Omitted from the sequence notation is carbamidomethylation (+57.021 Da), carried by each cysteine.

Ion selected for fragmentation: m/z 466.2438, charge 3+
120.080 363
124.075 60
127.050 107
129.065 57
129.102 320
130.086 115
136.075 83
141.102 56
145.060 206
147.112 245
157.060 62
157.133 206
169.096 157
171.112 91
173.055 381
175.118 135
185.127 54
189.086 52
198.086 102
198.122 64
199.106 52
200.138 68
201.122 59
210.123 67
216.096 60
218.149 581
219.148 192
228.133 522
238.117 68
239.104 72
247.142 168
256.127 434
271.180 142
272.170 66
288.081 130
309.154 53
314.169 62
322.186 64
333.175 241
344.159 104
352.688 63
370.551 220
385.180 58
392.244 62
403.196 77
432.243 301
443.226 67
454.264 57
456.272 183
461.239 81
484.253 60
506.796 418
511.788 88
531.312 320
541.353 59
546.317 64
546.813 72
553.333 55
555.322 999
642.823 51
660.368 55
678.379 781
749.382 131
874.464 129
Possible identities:
- DGDPTQIELRPR [99%]
Modified residues: none; Calculated mass: 1395.7106 Da; Precursor mass error: -0.8 ppm; Share of listed intensity explained: 30%; Bonds covered: 8 of 11; Taxon: Mus musculus; Observed mass: 1395.710 Da
Explained peaks: y1 (175.118) | y2 (272.170) | y4 (541.353) | y4²⁺ (271.180) | y6²⁺ (392.244) | y7²⁺ (456.272) | y8²⁺ (506.796) | y9²⁺ (555.322) | y9³⁺ (370.551) | b2 (173.055) | b3 (288.081) | y9-H2O²⁺ (546.317) | y9-NH3²⁺ (546.813) | a2 (145.060)

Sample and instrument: Sample organism: Mus musculus. The study examines how pancreatic cancer-induced cachexia changes the active kinome of skeletal muscle. Mice received orthotopic pancreatic cancer cells or a sham surgery. Quadriceps muscle was collected when tumour-bearing mice showed cachexia and was profiled by kinase inhibitor bead enrichment and LC-MS/MS. Proteolytic enzyme: trypsin. Fragmentation was carried out by HCD, with Q Exactive HF as the instrument.